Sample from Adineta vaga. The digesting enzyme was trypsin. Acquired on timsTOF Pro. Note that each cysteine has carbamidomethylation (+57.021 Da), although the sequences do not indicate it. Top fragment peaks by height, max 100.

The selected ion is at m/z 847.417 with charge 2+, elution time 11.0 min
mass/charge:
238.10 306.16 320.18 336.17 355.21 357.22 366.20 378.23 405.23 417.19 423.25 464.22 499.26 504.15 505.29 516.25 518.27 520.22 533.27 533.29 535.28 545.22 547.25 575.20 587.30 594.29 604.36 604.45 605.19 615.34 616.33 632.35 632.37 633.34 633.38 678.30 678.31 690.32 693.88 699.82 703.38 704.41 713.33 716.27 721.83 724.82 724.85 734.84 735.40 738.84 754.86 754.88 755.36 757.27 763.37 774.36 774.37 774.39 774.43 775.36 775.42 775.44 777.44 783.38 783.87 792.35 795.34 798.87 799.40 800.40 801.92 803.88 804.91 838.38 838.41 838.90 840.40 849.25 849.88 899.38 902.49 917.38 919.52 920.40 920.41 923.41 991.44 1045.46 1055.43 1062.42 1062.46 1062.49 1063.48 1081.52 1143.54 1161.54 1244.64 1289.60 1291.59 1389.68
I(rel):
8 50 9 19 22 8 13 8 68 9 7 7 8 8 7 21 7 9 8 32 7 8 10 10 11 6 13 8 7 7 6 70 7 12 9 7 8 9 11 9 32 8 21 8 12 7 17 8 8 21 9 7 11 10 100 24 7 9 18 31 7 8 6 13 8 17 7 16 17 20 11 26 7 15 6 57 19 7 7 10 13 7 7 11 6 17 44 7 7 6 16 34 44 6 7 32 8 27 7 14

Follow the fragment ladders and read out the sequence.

At charge 2+, a precursor m/z of 847.417 gives a neutral mass of 1692.819 Da.

y ladder, read from the C-terminal end, beginning with water plus a proton (19.018):
y(n) 355.21: +336.19 = a stretch that the mass alone does not identify
y(n) 518.27: +163.06 = Y
y(n) 678.30: +160.03 = C(+57.02)
y(n) 792.35: +114.05 = N
y(n) 920.40: +128.05 = Q
y(n) 991.44: +71.04 = A
y(n) 1062.49: +71.05 = A
y(n) 1289.60: +227.11 = a gap that fits L/I + N, or Q + V (order open)
Mass difference, last y ion to MH+: 404.23 = a stretch that the mass alone does not identify

b ladder from the N-terminus, baseline proton = 1.007:
b(n) 306.16: +305.15 = a stretch that the mass alone does not identify
b(n) 405.23: +99.07 = V
b(n) 533.29: +128.06 = Q
b(n) 632.35: +99.06 = V
b(n) 703.38: +71.03 = A
b(n) 774.43: +71.05 = A
b(n) 902.49: +128.06 = Q

These singly charged ions give only part of the sequence: <305.15>VQVAAQNCY<336.19>.

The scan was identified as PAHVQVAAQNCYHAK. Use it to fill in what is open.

305.15 Da is PAH, whose residues add up to 305.149.
336.19 Da is HAK, whose residues add up to 336.191.
Its calculated mass is 1692.815 Da, and the precursor gives 1692.819.

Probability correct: 99%
Peak assignments:
ion	m/z
y3	355.21
y4	518.27
y5	678.30
y6	792.35
y7	920.40
y8	991.44
y9	1062.49
y10	1161.54
y11	1289.60
y13²⁺	763.37
y14²⁺	798.87
b3	306.16
b4	405.23
b5	533.29
b6	632.35
b7	703.38
b8	774.43
b9	902.49
b13²⁺	738.84
b14²⁺	774.36
y9-NH3	1045.46
y13-NH3²⁺	754.86
b5-NH3	516.25
a5	505.29
p-H2O²⁺	838.41
p-NH3²⁺	838.90
int. NCYH	575.20
y13-NH3²⁺ M+1	755.36
y9 M+1	1063.48